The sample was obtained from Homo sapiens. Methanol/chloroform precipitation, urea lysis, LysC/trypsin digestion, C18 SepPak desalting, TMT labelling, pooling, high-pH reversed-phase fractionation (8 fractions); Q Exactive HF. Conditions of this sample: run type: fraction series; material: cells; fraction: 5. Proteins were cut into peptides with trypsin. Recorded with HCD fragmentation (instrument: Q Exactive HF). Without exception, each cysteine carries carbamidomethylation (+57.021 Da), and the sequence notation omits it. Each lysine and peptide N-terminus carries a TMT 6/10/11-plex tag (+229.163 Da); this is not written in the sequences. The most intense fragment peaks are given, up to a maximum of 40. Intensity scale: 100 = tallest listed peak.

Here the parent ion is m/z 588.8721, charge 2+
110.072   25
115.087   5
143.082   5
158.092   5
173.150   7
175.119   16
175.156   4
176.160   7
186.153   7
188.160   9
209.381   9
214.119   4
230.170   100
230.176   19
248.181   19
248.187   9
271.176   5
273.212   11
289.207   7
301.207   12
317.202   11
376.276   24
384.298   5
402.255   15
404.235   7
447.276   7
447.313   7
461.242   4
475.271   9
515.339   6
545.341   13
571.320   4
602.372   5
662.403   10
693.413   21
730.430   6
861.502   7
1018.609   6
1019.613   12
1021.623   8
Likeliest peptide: ATISQAK
Reliability: 99%
Mods: only the fixed ones
Monoisotopic mass: 1175.7280 Da
Error: +1.4 ppm
Protein: Terminal uridylyltransferase 4 (TUT4, Q5TAX3)
Residues: 111-117
Stretches of unproven order: none
Peaks accounted for: {"y1": 376.28, "y2": 447.31, "y4": 662.40, "b1": 301.21, "b2": 402.26, "b3": 515.34, "b4": 602.37, "b5": 730.43, "a1": 273.21, "whole tag": 230.17}